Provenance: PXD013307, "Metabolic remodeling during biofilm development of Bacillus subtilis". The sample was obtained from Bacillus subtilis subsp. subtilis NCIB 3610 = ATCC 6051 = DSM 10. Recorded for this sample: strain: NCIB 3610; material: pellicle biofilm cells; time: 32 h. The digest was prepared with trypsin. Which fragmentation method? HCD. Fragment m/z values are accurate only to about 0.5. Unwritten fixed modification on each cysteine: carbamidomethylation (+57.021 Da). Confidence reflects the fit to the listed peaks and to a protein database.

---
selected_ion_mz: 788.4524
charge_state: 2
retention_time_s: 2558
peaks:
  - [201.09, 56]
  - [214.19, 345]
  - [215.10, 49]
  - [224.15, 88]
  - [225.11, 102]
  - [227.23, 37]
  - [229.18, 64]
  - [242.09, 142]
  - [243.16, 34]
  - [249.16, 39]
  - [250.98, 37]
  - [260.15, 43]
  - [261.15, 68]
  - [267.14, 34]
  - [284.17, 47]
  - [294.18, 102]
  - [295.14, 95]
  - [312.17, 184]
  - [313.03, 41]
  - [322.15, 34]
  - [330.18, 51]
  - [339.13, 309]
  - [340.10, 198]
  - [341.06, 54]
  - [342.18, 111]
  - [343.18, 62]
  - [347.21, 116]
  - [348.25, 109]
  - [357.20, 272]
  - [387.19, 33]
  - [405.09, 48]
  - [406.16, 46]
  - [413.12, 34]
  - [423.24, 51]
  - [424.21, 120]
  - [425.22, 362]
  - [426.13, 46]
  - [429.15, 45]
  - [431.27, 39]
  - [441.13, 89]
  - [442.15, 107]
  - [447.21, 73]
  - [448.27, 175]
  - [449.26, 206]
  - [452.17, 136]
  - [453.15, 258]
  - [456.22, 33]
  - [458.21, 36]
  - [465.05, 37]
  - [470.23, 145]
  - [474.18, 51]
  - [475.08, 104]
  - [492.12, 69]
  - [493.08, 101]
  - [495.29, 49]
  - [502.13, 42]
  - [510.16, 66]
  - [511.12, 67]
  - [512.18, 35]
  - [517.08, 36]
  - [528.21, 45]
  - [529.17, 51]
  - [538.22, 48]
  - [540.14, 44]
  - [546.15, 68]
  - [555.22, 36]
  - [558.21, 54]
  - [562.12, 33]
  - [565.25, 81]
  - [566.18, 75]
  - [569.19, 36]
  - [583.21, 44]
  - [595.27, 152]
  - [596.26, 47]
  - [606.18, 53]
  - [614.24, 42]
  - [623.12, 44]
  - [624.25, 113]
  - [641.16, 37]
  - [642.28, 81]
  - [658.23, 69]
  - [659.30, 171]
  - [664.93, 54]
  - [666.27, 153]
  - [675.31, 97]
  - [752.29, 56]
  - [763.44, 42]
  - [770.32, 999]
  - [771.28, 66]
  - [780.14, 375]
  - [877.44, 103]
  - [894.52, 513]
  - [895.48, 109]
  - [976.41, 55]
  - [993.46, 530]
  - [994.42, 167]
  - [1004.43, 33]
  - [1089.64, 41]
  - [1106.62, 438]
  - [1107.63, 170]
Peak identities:
312.17 → y2 +HR
425.22 → y3 +I
538.22 → y4 +I
595.27 → y5 +G
666.27 → y6 +A
894.52 → y8 +NN
993.46 → y9 +V
1106.62 → y10 +L
242.09 → b2 +QI
357.20 → b3 +D
470.23 → b4 +I
583.21 → b5 +L
294.18 → y2-H2O
763.44 → y7-NH3
877.44 → y8-NH3
1089.64 → y10-NH3
224.15 → b2-H2O
225.11 → b2-NH3
339.13 → b3-H2O
452.17 → b4-H2O
453.15 → b4-NH3
565.25 → b5-H2O
214.19 → a2
442.15 → a4
555.22 → a5
426.13 → y3 isotope
596.26 → y5 isotope
895.48 → y8 isotope
994.42 → y9 isotope
1107.63 → y10 isotope
Proposed peptide: QIDILVNNAGIIHR [0.99]
PTMs: none
Monoisotopic mass: 1574.8893 Da
Mass error: +0.6 ppm
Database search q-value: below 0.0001
Protein: 2-dehydro-3-deoxy-D-gluconate 5-dehydrogenase (kduD, P50842)
Taxon: Bacillus subtilis
Observed mass: 1574.890 Da
Order not shown by the fragments: Q1-I2, H13-R14